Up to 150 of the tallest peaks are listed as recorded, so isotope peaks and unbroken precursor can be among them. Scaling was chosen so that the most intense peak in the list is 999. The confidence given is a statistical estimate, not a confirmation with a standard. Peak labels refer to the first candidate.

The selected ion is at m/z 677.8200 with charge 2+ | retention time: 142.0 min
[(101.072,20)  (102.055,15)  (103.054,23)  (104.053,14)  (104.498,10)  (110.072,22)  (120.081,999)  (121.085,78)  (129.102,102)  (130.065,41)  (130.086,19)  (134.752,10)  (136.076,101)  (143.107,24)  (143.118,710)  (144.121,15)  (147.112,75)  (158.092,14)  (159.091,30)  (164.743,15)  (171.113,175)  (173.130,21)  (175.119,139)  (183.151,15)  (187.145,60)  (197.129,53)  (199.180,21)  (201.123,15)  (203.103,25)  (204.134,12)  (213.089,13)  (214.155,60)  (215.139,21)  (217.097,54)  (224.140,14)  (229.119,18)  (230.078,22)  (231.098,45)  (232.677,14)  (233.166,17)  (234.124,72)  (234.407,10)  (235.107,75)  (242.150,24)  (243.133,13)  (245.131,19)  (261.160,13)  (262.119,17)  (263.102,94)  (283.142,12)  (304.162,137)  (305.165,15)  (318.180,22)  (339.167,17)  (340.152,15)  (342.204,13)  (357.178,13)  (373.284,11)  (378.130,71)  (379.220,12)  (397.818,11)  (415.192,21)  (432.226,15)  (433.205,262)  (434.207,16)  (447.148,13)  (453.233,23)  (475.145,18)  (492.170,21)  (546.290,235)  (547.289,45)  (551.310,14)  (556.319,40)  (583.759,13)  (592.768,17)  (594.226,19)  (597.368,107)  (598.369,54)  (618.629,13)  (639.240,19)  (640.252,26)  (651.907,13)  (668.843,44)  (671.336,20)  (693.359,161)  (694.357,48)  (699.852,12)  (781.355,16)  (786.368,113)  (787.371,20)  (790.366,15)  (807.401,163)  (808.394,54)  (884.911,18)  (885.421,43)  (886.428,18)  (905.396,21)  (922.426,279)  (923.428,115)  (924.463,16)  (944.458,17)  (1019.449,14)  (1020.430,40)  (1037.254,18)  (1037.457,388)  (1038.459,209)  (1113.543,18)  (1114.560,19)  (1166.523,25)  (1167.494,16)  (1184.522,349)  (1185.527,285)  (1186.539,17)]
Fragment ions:
* 175.119 = y(1) +R
* 304.162 = y(2) +E
* 546.290 = y(4) +IE
* 693.359 = y(5) +F
* 807.401 = y(6) +N
* 1037.457 = y(8) +DD
* 1184.522 = y(9) +F
* 592.768 = y(9) 2+
* 171.113 = b(2) +GI
* 318.180 = b(3) +F
* 433.205 = b(4) +D
* 922.426 = b(8)
* 158.092 = y(1)-NH3
* 790.366 = y(6)-NH3
* 1019.449 = y(8)-H2O
* 1020.430 = y(8)-NH3
* 1166.523 = y(9)-H2O
* 1167.494 = y(9)-NH3
* 583.759 = y(9)-H2O 2+
* 415.192 = b(4)-H2O
* 905.396 = b(8)-NH3
* 143.118 = a(2)
* 215.139 = int(IE-CO)
* 230.078 = int(DN)
* 233.166 = int(IF-CO)
* 234.124 = int(NF-CO)
* 235.107 = int(FD-CO)
* 243.133 = int(IE)
* 261.160 = int(IF)
* 262.119 = int(NF)
* 263.102 = int(FD)
* 378.130 = int(FDD)
* 492.170 = int(FDDN)
* 102.055 = immonium E
* 120.081 = immonium F
* 121.085 = immonium F 13C
* 144.121 = a(2) 13C
* 305.165 = y(2) 13C
* 434.207 = b(4) 13C
* 547.289 = y(4) 13C
* 694.357 = y(5) 13C
* 923.428 = b(8) 13C
* 1038.459 = y(8) 13C
* 1185.527 = y(9) 13C
* 1186.539 = y(9) 13C2
Shortlist:
* GIFDDNFIEER - 99%
Formula: C60H87N15O21
Calculated monoisotopic mass: 1353.6201 Da
Backbone bonds with an ion: 9 of 10
Source protein: Sorting nexin-3 (SNX3, O60493)
Measured neutral mass: 1353.625 Da

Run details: The analysed material came from Homo sapiens. Conditions of this sample: strain: MCF7; material: cell line. The experiment used HCD for fragmentation.